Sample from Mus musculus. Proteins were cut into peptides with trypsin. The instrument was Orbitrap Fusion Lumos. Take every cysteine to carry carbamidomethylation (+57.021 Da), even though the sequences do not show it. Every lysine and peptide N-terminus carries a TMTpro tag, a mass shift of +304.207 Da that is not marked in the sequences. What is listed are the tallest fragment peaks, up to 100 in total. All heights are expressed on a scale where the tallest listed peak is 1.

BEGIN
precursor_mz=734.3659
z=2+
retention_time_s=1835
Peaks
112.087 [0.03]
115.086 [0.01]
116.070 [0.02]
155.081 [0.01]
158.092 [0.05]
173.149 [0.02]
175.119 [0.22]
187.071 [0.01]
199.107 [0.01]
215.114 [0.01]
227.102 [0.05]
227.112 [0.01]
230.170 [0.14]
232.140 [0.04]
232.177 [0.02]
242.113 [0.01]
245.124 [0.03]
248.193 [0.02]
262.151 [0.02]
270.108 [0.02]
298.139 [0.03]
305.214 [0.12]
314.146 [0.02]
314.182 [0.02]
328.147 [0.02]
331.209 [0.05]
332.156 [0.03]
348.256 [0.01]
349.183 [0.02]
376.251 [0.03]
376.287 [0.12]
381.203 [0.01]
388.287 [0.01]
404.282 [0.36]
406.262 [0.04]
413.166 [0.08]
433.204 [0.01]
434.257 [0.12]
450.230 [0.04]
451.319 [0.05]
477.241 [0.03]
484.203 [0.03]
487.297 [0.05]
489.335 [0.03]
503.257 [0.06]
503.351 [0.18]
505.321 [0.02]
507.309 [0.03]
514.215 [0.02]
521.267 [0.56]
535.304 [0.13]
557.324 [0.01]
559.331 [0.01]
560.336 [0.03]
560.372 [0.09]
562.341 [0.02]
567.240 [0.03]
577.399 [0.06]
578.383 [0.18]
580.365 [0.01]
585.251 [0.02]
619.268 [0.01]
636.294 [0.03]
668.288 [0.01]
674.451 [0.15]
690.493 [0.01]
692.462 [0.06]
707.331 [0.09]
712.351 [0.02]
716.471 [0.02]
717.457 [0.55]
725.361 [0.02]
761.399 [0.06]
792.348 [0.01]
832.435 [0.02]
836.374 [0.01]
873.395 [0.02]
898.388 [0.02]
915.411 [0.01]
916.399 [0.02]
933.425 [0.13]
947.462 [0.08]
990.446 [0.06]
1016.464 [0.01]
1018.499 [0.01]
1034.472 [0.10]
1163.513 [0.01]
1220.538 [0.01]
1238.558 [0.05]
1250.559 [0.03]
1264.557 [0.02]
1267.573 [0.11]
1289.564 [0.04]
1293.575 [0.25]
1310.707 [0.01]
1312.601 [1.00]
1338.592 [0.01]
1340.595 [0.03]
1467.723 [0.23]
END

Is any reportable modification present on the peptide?
No, nothing to report.

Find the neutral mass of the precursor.
Using (m/z − 1.00728) × 2, the mass is 1466.717 Da.

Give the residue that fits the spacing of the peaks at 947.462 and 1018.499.
The gap is 71.037, which matches alanine (A), residue mass 71.037.

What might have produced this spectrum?
ETPEADATSSR (very strong, 99%)

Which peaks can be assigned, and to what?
{"175.119": "y1", "262.151": "y2", "349.183": "y3", "450.230": "y4", "521.267": "y5", "636.294": "y6", "707.331": "y7", "836.374": "y8", "933.425": "y9", "1034.472": "y10", "434.257": "b1", "535.304": "b2", "761.399": "b4", "832.435": "b5", "947.462": "b6", "1018.499": "b7", "158.092": "y1-NH3", "245.124": "y2-NH3", "332.156": "y3-NH3", "433.204": "y4-NH3", "503.257": "y5-H2O", "619.268": "y6-NH3", "915.411": "y9-H2O", "916.399": "y9-NH3", "1016.464": "y10-H2O", "406.262": "a1", "507.309": "a2", "725.361": "parent-H2O++", "1467.723": "parent", "298.139": "internal PEA", "328.147": "internal TPE", "413.166": "internal PEAD", "484.203": "internal PEADA", "585.251": "internal PEADAT", "112.087": "immonium R-NH3", "305.214": "cleaved tag"}